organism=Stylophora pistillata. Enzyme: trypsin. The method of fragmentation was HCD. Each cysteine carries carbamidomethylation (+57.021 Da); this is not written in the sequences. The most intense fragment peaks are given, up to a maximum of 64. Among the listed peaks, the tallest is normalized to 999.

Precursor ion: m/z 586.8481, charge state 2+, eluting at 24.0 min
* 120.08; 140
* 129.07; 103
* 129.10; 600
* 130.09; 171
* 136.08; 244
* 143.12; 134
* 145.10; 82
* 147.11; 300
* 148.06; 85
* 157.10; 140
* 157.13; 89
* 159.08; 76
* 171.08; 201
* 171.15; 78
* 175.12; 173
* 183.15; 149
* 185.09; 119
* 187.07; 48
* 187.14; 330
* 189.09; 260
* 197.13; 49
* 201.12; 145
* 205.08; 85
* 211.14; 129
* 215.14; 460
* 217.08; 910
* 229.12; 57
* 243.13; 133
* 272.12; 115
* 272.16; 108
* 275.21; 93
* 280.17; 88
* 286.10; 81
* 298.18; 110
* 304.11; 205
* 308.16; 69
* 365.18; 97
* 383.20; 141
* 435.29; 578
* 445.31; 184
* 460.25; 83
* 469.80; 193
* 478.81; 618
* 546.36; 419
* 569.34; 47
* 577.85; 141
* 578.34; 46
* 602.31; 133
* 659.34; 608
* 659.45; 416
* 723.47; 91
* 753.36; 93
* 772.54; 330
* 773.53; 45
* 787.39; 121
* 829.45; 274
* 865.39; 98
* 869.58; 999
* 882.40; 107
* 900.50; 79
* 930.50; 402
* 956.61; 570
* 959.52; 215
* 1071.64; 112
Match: TDSPLLTGLKK
Probability correct: 0.99
Also possible: -
PTMs: none
Molecular formula: C52H93N13O17
Theoretical neutral mass: 1171.6812 Da
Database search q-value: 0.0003
Organism: Stylophora pistillata
Neutral mass: 1171.682 Da
Order not shown by the fragments: P4-L5, G8-L9
Peaks accounted for:
869.58  y8
217.08  b2
478.81  y9^2
129.10  y1-H2O
435.29  y8^2
956.61  y9
215.14  int LT
546.36  y5
659.45  y6
187.14  int LT-CO
147.11  y1
189.09  a2
304.11  b3
469.80  y9-H2O^2
445.31  y4
130.09  y1-NH3
183.15  int PL-CO
577.85  precursor-H2O^2
157.10  int SP-CO
211.14  int PL
185.09  int SP
1071.64  y10
298.18  int SPL
272.16  int LTG
275.21  y2
280.17  int SPL-H2O
286.10  b3-H2O
159.08  int TG
197.13  int LT-H2O
578.34  precursor-NH3^2